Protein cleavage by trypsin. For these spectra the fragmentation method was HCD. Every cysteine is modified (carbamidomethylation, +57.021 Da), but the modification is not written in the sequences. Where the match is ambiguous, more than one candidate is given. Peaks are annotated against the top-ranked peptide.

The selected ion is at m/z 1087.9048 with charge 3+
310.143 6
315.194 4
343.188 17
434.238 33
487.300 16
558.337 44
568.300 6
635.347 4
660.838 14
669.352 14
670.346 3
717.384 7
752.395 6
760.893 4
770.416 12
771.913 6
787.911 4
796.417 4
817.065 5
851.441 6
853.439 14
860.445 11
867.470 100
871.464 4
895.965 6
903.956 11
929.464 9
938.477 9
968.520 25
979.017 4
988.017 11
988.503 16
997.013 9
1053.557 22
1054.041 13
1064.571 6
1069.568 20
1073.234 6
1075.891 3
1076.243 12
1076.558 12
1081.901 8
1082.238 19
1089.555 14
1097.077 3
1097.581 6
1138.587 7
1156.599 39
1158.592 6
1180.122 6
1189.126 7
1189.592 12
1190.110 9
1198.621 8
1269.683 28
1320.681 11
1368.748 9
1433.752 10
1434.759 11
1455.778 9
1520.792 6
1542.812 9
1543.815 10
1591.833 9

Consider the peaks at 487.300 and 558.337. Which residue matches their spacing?
They sit 71.037 apart, and that matches alanine (A) (residue mass 71.037).

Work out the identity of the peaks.
m/z 310.143: int. PPD
m/z 315.194: a(2)
m/z 343.188: b(2)
m/z 434.238: y(8)++
m/z 487.300: y(4)
m/z 558.337: y(5)
m/z 568.300: b(4)
m/z 635.347: y(12)++
m/z 660.838: b(11)++
m/z 669.352: b(5)
m/z 717.384: b(12)++
m/z 760.893: b(13)++
m/z 770.416: y(7)
m/z 771.913: y(15)++
m/z 787.911: b(14)-NH3++
m/z 796.417: b(14)++
m/z 851.441: b(15)-H2O++
m/z 853.439: b(7)
m/z 860.445: b(15)++
m/z 867.470: y(8)
m/z 871.464: y(17)++
m/z 903.956: b(16)++
m/z 938.477: b(17)-H2O++
m/z 968.520: y(9)
m/z 988.017: b(18)-H2O++
m/z 988.503: b(18)-NH3++
m/z 997.013: b(18)++
m/z 1053.557: b(19)++
m/z 1069.568: y(10)
m/z 1081.901: prec-H2O+++
m/z 1082.238: prec-NH3+++
m/z 1097.077: b(20)++
m/z 1097.581: b(20)++ 13C
m/z 1138.587: y(11)-H2O
m/z 1156.599: y(11)
m/z 1189.126: b(22)-H2O++
m/z 1189.592: b(22)-NH3++
m/z 1269.683: y(12)
m/z 1320.681: b(11)
m/z 1368.748: y(13)
m/z 1433.752: b(12)
m/z 1434.759: b(12) 13C
m/z 1455.778: y(14)
m/z 1520.792: b(13)
m/z 1542.812: y(15)
m/z 1543.815: y(15) 13C
m/z 1591.833: b(14)

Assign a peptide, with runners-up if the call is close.
RWPQTPSPLQELSAQSSVLSTTPPDAPSRK, probability 0.99

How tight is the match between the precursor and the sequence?
The computed m/z is 1087.9003; the error is therefore +4.2 ppm.